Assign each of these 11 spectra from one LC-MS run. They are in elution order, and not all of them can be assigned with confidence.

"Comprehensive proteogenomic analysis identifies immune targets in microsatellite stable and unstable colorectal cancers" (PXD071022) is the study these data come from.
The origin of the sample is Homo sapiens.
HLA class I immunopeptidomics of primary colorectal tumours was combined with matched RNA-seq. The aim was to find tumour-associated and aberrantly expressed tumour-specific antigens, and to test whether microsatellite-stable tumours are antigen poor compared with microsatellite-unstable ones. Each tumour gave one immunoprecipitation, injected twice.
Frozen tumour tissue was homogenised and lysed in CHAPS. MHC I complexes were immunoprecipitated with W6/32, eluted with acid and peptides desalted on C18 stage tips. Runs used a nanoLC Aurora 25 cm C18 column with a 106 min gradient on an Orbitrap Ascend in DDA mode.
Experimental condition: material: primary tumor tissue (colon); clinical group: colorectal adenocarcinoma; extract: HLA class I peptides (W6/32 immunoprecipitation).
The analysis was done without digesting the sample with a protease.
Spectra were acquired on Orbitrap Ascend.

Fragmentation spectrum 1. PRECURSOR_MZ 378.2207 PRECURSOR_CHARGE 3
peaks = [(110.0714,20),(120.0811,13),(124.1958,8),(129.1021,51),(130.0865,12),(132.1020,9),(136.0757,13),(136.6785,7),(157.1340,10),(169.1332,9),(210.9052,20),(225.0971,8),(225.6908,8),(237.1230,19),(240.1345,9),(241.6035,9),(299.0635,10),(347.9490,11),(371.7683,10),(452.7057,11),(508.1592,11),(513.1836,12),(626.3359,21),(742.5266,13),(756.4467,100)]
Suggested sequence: none found

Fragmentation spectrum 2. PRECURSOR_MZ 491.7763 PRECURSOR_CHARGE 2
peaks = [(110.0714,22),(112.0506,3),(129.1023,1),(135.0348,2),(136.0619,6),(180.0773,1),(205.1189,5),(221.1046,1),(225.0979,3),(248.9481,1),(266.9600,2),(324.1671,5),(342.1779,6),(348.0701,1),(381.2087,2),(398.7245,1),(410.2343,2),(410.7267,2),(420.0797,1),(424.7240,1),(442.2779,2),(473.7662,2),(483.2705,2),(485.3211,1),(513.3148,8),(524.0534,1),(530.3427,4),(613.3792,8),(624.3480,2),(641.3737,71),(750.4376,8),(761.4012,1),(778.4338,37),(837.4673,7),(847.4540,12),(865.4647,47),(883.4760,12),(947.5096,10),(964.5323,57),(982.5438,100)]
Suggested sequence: RITAAQHSV (0.95)
Modified residues: none; Formula: C41H71N15O13; Protein match: Phosphatidylinositol-binding clathrin assembly protein (PICALM, Q13492); Position in protein: 9-17; Taxon: Homo sapiens
Ion assignments:
205.1189  y2
342.1779  y3
442.2779  b4
513.3148  b5
641.3737  b6
778.4338  b7
865.4647  b8
324.1671  y3-H2O
624.3480  b6-NH3
761.4012  b7-NH3
381.2087  b7-NH3 2+
847.4540  b8-H2O
424.7240  b8-NH3 2+
485.3211  a5
613.3792  a6
750.4376  a7
837.4673  a8
982.5438  precursor
225.0979  internal HS
110.0714  Imm-H

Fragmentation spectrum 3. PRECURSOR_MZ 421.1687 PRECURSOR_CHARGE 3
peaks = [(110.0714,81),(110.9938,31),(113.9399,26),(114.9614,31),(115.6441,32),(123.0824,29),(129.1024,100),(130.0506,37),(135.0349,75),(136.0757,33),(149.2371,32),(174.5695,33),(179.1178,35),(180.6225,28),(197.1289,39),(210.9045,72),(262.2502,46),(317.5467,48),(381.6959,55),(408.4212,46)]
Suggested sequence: none found

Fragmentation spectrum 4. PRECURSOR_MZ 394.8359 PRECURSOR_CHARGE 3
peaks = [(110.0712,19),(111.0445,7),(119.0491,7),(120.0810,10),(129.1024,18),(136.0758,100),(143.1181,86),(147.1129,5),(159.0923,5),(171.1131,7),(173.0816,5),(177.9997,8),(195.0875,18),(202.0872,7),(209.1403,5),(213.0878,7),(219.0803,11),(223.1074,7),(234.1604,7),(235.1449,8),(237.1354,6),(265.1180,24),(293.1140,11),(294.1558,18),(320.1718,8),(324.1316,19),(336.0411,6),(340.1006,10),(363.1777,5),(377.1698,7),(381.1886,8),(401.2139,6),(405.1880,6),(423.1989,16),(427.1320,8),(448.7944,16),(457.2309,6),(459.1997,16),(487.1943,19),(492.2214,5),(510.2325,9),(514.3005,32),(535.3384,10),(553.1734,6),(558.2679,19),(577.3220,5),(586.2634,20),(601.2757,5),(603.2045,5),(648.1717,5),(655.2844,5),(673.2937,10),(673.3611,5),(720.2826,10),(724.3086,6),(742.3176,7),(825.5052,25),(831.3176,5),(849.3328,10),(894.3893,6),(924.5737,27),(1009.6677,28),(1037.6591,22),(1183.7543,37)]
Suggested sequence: unknown

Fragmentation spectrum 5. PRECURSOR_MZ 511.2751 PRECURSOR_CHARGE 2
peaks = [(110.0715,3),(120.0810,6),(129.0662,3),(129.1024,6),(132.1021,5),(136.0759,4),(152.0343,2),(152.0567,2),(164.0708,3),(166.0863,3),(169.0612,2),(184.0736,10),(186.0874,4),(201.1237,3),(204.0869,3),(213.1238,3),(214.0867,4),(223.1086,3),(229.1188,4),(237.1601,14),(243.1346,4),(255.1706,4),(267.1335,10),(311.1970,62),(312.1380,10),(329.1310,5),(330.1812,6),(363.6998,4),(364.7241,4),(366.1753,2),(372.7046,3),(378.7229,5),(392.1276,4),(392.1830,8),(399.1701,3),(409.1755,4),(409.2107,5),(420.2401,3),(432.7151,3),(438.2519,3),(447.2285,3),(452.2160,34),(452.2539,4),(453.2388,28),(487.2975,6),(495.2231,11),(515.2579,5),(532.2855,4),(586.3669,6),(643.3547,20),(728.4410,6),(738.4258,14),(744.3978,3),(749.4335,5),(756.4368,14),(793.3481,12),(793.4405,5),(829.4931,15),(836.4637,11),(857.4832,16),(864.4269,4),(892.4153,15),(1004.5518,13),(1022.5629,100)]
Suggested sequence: GQSYVVNRV (0.75) or none of these (0.25)
Ion assignments:
487.2975  y4
586.3669  y5
749.4335  y6
836.4637  y7
186.0874  b2
169.0612  b2-NH3
136.0759  Imm-Y

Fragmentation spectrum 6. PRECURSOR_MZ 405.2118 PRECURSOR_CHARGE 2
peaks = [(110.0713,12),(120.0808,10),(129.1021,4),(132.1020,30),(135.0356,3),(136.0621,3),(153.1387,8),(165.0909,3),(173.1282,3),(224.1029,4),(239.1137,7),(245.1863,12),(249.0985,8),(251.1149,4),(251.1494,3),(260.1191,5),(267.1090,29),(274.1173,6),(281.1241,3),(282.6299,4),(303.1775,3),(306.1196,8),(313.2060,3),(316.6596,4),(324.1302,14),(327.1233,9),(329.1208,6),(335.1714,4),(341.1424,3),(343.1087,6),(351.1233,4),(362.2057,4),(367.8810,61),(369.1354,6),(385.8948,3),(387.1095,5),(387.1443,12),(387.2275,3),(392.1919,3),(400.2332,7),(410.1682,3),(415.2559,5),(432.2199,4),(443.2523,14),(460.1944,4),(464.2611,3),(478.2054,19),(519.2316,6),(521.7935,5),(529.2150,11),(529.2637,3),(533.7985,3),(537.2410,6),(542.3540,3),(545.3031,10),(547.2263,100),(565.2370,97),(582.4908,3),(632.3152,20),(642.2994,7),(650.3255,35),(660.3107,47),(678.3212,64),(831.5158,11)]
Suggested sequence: HEGPGSLL (0.85) or none of these (0.15)
Modified residues: none; Formula: C35H56N10O12; Protein match: Insulin-degrading enzyme (IDE, P14735); Position in protein: 340-347; Taxon: Homo sapiens
Ion assignments:
132.1020  y1
245.1863  y2
267.1090  b2
324.1302  b3
478.2054  b5
565.2370  b6
678.3212  b7
249.0985  b2-H2O
306.1196  b3-H2O
460.1944  b5-H2O
547.2263  b6-H2O
274.1173  b6-H2O 2+
660.3107  b7-H2O
239.1137  a2
537.2410  a6
650.3255  a7
110.0713  Imm-H

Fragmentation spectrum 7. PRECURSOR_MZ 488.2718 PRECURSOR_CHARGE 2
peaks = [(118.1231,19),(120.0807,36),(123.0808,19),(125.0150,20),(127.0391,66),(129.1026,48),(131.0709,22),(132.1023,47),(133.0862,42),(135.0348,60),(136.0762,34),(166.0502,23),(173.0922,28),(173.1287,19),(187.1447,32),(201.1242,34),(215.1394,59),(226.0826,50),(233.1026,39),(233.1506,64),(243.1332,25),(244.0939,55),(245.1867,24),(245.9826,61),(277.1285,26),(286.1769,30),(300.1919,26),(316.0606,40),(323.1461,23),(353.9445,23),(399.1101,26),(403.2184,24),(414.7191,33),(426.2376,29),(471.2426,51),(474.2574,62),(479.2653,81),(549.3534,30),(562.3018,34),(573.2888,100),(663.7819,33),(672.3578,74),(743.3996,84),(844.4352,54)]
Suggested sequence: KEDTVVATL (0.90)
Modified residues: none; Formula: C42H74N10O16; Protein match: Proto-oncogene tyrosine-protein kinase receptor Ret (RET, P07949); Position in protein: 288-296; Taxon: Homo sapiens
Ion assignments:
132.1023  y1
233.1506  y2
573.2888  b5
672.3578  b6
743.3996  b7
844.4352  b8
215.1394  y2-H2O
286.1769  y3-H2O
479.2653  precursor-H2O 2+
300.1919  internal TVV

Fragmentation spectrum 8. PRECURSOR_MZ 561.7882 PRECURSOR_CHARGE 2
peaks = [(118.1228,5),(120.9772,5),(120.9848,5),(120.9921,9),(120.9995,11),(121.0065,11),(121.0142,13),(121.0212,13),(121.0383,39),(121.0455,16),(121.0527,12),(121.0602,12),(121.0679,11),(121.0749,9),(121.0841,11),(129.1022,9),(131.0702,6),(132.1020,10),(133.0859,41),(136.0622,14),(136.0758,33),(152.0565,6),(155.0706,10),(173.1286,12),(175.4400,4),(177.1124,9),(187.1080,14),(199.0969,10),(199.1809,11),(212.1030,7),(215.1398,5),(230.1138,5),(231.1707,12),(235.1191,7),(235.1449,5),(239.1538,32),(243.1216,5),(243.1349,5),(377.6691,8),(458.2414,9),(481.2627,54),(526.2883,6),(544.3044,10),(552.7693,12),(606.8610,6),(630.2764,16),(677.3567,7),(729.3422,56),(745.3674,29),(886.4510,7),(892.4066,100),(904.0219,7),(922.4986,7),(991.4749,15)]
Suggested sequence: KEENEVYVL (0.65) or SVAEQVDYVI (0.20) or none of these (0.15)
Ion assignments (top candidate):
132.1020  y1
231.1707  y2
630.2764  b5
729.3422  b6
892.4066  b7
991.4749  b8
136.0758  Imm-Y

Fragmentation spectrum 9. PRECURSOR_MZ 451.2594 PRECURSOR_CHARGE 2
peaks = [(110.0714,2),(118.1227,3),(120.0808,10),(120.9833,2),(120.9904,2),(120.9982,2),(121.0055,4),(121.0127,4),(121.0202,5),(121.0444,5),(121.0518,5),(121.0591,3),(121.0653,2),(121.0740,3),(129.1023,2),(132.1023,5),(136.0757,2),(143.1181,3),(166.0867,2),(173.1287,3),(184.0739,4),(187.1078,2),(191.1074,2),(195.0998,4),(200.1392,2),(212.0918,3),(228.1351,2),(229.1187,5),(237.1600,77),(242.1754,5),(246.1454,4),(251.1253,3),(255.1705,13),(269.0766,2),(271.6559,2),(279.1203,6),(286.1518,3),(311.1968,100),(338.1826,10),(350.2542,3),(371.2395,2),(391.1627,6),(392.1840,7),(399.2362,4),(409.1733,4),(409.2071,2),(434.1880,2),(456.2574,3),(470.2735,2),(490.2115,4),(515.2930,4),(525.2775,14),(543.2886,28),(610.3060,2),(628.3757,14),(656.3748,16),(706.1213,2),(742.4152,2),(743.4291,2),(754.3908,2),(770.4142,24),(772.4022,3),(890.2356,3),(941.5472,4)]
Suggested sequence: REIGSINL (0.95)
Modified residues: none; Formula: C38H68N12O13; Protein match: Translocation protein SEC63 homolog (SEC63, Q9UGP8); Position in protein: 279-286; Taxon: Homo sapiens
Ion assignments:
132.1023  y1
246.1454  y2
286.1518  b2
399.2362  b3
456.2574  b4
543.2886  b5
656.3748  b6
770.4142  b7
228.1351  y2-H2O
229.1187  y2-NH3
525.2775  b5-H2O
371.2395  a3
515.2930  a5
628.3757  a6

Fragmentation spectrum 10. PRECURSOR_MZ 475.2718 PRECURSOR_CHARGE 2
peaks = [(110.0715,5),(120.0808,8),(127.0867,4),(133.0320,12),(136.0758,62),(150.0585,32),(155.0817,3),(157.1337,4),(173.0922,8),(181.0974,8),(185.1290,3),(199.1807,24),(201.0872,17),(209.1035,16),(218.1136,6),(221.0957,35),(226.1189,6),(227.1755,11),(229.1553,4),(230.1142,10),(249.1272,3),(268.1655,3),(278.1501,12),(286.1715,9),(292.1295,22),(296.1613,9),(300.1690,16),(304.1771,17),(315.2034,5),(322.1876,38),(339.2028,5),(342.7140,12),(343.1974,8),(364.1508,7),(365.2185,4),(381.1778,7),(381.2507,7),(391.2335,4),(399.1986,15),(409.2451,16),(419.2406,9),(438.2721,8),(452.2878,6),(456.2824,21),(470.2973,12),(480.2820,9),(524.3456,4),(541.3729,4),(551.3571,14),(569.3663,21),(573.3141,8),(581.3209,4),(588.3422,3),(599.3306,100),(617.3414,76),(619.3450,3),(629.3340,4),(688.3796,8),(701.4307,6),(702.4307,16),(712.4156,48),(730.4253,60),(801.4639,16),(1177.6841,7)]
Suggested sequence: ILATAVYQA (0.90)
Modified residues: none; Formula: C44H72N10O13; Protein match: Mediator of RNA polymerase II transcription subunit 4 (MED4, Q9NPJ6); Position in protein: 120-128; Taxon: Homo sapiens
Ion assignments:
218.1136  y2
381.1778  y3
227.1755  b2
470.2973  b5
569.3663  b6
201.0872  y2-NH3
364.1508  y3-NH3
381.2507  b4-H2O
452.2878  b5-H2O
551.3571  b6-H2O
199.1807  a2
541.3729  a6
343.1974  internal ATAV
136.0758  Imm-Y

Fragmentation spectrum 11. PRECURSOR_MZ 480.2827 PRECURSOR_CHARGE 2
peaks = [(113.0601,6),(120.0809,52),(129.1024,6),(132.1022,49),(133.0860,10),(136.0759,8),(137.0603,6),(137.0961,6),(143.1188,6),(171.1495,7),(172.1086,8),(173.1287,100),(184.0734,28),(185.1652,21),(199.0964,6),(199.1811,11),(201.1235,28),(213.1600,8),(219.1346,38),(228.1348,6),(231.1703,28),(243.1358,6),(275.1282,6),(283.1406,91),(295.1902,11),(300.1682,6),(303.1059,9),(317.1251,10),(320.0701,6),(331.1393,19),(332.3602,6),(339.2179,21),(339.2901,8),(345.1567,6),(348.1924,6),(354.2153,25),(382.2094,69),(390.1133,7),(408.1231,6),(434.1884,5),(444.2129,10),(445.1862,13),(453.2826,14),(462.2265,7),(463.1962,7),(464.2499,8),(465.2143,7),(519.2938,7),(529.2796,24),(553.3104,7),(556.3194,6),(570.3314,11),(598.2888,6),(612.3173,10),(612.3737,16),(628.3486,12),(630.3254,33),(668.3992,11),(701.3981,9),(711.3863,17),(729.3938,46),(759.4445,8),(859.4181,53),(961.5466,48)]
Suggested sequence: SLFPGQVVI (0.85) or none of these (0.15)
Modified residues: none; Formula: C46H74N10O12; Protein match: DNA polymerase alpha subunit B (POLA2, Q14181); Position in protein: 295-303; Taxon: Homo sapiens
Ion assignments:
132.1022  y1
231.1703  y2
612.3737  y6
759.4445  y7
201.1235  b2
348.1924  b3
630.3254  b6
729.3938  b7
213.1600  y2-H2O
612.3173  b6-H2O
711.3863  b7-H2O
173.1287  a2
701.3981  a7
283.1406  internal PGQ
382.2094  internal PGQV
120.0809  Imm-F